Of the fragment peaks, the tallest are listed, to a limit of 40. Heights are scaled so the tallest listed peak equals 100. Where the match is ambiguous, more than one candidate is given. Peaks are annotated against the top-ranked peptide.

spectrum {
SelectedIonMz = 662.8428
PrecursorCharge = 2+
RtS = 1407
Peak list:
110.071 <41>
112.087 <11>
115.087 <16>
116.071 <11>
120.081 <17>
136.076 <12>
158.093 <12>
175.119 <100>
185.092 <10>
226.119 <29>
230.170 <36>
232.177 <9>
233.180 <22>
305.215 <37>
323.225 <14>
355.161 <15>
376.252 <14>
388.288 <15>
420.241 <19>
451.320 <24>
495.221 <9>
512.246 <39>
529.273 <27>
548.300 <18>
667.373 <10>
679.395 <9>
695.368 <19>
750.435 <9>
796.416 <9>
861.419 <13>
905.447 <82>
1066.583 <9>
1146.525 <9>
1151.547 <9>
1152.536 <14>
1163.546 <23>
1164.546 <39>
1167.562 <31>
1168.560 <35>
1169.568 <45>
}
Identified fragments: 175.119 is y1 +R | 529.273 is y4 +PQE | 905.447 is y8 | 420.241 is b1 +(tmtpro)-N(deam) | 548.300 is b3 +AG | 695.368 is b4 +F | 796.416 is b5 +T | 158.093 is y1-NH3 | 512.246 is y4-NH3 | 667.373 is a4 | 355.161 is int. PQE | 112.087 is imm(R-NH3) | 120.081 is imm(F) | 305.215 is tag ion
Candidate peptides:
#1 (tmtpro)-N(deam)AGFTPQER 99%
PTMs: a TMTpro tag on the N-terminus and deamidation on N1; Calculated monoisotopic mass: 1323.6744 Da; Precursor error: -2.5 ppm; Intensity explained: 45%; Backbone bonds with an ion: 5 of 8; Source protein: DNA repair nuclease/redox regulator APEX1 (APEX1, P27695); Protein positions: 229-237; Species: Homo sapiens; Neutral mass: 1323.671 Da

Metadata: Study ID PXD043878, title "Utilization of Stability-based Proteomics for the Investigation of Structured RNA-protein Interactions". organism=Homo sapiens. Sample details: strain: LNCaP; material: nuclear lysate. Proteins were digested with trypsin. The fragmentation method was HCD, and the measurements were made on Orbitrap Exploris 480.